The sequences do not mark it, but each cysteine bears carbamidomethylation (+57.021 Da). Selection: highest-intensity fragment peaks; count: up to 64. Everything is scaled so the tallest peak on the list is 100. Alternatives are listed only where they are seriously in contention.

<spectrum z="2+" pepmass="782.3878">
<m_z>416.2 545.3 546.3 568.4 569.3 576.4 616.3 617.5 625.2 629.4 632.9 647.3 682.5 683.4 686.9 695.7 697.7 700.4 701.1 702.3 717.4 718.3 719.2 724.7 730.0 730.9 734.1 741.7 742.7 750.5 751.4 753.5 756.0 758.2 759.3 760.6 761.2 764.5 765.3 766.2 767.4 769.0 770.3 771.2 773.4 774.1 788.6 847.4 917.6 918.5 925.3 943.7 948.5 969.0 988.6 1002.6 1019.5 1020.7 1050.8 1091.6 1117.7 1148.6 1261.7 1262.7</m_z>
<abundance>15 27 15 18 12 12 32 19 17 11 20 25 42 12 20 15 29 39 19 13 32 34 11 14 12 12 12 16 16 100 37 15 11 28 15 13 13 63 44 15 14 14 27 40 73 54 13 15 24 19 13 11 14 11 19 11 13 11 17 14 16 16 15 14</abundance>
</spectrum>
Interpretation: SLVM[Oxidation]EAEATAELQR (99%)
Modified residues: oxidation on M4
Formula: C64H110N18O25S
Precursor error: +0.0 ppm
Share of listed intensity explained: 34%
Bonds covered: 11 of 13
Protein match: Alanine--tRNA ligase (KP509_17G026800, A0A8T2SWV6)
Fragment annotation: y3 = 416.2, y4 = 545.3, b5 = 576.4, y5 = 616.3, y11^2 = 632.9, b6 = 647.3, y12^2 = 682.5, y6-NH3 = 700.4, y6 = 717.4, p-H2O^2 = 773.4, y7 = 788.6, b8 = 847.4, y8 = 917.6, b9 = 948.5, y9 = 988.6, b10 = 1019.5, y10 = 1117.7, b11 = 1148.6, b12 = 1261.7, b12 isotope = 1262.7

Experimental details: Sample from Ceratopteris richardii. The sample: run type: fraction series; material: frond extract; extract: native extract, size exclusion chromatography. Cleavage enzyme: trypsin. Measurements were performed with Orbitrap Fusion as the instrument. Fragment masses are of low resolution, good to about 0.5 m/z.